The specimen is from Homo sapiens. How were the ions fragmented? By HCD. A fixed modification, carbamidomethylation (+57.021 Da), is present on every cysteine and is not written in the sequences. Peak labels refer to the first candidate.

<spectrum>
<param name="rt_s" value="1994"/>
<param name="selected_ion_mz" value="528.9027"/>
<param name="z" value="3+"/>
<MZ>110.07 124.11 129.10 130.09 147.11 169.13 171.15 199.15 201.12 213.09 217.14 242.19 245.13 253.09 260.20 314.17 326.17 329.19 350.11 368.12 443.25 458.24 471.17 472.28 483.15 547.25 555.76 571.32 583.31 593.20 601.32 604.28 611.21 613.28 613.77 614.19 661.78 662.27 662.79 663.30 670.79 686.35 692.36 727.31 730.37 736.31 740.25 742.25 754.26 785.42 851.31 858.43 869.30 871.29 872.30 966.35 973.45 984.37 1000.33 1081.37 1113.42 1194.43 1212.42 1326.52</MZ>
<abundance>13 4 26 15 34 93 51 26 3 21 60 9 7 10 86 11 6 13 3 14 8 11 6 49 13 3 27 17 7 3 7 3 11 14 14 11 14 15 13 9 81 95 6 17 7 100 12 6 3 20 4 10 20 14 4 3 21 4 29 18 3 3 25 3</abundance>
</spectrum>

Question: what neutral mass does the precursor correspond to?
That works out to 1583.686 Da: (m/z − 1.00728) × 3.

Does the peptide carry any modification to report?
No modification to report.

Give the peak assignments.
110.07: immonium H, 129.10: y1-H2O, 130.09: y1-NH3, 147.11: y1, 213.09: internal PD, 217.14: a2, 242.19: y2-H2O, 245.13: b2, 253.09: internal DH, 260.20: y2, 326.17: internal PDL, 368.12: internal DDH, 472.28: y4, 483.15: internal DDHD, 547.25: y9-NH3^2+, 555.76: y9^2+, 583.31: y5-H2O, 601.32: y5, 604.28: y10-H2O^2+, 613.28: y10^2+, 613.77: y10^2+ M+1, 661.78: y11-H2O^2+, 662.27: y11-NH3^2+, 670.79: y11^2+, 730.37: y6, 736.31: y12^2+, 858.43: y7, 973.45: y8, 984.37: b8, 1113.42: b9

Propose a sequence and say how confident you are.
LMDDHDQEEPDLK [0.99]

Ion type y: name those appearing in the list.
y1, y2, y4, y5, y6, y7, y8, y9, y10, y11 and y12.

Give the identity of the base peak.
m/z 736.31 is identified as y12^2+, representing the last 12 residues (MDDHDQEEPDLK), charge 2+.

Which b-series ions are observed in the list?
b2, b8 and b9.